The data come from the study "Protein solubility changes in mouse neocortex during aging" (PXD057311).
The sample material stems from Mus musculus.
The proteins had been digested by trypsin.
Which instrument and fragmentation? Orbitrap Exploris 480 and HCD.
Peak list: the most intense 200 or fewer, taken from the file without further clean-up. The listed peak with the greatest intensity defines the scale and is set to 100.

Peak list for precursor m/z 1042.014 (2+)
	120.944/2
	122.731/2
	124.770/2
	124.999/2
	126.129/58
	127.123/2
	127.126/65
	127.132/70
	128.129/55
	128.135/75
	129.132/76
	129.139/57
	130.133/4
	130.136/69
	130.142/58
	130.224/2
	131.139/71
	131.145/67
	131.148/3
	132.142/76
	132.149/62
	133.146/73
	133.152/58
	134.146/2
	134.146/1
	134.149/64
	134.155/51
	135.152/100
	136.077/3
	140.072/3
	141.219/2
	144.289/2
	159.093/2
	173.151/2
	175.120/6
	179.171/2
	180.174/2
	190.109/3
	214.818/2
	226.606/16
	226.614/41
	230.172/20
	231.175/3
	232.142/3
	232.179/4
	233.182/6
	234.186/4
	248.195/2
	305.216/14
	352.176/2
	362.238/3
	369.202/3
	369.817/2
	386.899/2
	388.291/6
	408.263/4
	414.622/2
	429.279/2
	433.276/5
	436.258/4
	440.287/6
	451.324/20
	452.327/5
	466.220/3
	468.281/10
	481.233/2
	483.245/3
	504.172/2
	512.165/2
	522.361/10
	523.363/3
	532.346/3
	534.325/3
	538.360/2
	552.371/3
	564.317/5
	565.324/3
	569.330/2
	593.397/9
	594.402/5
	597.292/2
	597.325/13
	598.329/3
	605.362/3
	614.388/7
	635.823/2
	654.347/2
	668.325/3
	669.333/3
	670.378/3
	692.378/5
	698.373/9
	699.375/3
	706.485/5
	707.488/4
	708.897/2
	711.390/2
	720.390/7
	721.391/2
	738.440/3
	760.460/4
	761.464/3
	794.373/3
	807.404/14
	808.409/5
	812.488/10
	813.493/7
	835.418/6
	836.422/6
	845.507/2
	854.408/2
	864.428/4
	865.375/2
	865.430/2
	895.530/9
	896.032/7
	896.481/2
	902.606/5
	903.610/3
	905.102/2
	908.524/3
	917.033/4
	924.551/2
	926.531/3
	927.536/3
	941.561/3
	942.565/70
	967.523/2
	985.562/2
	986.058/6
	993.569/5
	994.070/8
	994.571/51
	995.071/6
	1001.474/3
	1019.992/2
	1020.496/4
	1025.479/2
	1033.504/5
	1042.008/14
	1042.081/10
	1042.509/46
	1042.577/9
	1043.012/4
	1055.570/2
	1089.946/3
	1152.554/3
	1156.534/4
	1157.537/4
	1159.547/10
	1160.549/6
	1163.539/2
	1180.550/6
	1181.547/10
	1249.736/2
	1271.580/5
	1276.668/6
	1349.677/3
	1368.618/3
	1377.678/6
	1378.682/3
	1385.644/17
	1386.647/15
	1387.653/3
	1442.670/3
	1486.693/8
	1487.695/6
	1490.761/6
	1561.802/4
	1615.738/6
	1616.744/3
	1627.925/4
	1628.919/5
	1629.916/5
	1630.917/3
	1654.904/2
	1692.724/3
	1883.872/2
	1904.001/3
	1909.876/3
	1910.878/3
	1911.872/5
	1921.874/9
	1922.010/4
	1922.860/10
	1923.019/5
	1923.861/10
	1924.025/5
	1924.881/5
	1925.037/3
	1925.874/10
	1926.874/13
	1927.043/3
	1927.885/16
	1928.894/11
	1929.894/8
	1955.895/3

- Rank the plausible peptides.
  [TMTpro]-YETPEGTFWANNHGR
Reliability: very strong, 99%
Close rivals: nothing close

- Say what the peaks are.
  175.12 -> y1, 232.14 -> y2, 369.20 -> y3, 483.25 -> y4, 597.29 -> y5, 668.33 -> y6, 854.41 -> y7, 1001.47 -> y8, 1159.55 -> y10, 1385.64 -> y12, 1486.69 -> y13, 1615.74 -> y14, 468.28 -> b1, 597.33 -> b2, 698.37 -> b3, 352.18 -> y3-NH3, 466.22 -> y4-NH3, 1368.62 -> y12-NH3, 440.29 -> a1, 569.33 -> a2, 670.38 -> a3, 1033.50 -> p-NH3^2, 1042.01 -> p^2, 136.08 -> immonium Y, 159.09 -> immonium W, 305.22 -> whole tag, 126.13 -> reporter ion, 127.12 -> reporter ion, 127.13 -> reporter ion, 127.13 -> reporter ion, 128.13 -> reporter ion, 128.14 -> reporter ion, 129.13 -> reporter ion, 129.14 -> reporter ion, 130.13 -> reporter ion, 130.14 -> reporter ion, 130.14 -> reporter ion, 131.14 -> reporter ion, 131.15 -> reporter ion, 131.15 -> reporter ion, 132.14 -> reporter ion, 132.15 -> reporter ion, 133.15 -> reporter ion, 133.15 -> reporter ion, 134.15 -> reporter ion, 134.15 -> reporter ion, 134.15 -> reporter ion, 134.16 -> reporter ion, 135.15 -> reporter ion, 598.33 -> b2 13C, 699.38 -> b3 13C, 1160.55 -> y10 13C, 1386.65 -> y12 13C, 1387.65 -> y12 13C2, 1487.70 -> y13 13C, 1616.74 -> y14 13C

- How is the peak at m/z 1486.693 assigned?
  m/z 1486.693 corresponds to y13, i.e. the last 13 residues (TPEGTFWANNHGR), charge 1+.

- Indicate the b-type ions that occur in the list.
  b1, b2 and b3.

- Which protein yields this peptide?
  Protein phosphatase 1 regulatory subunit 3F (Ppp1r3f, Q9JIG4), residues 264 to 278.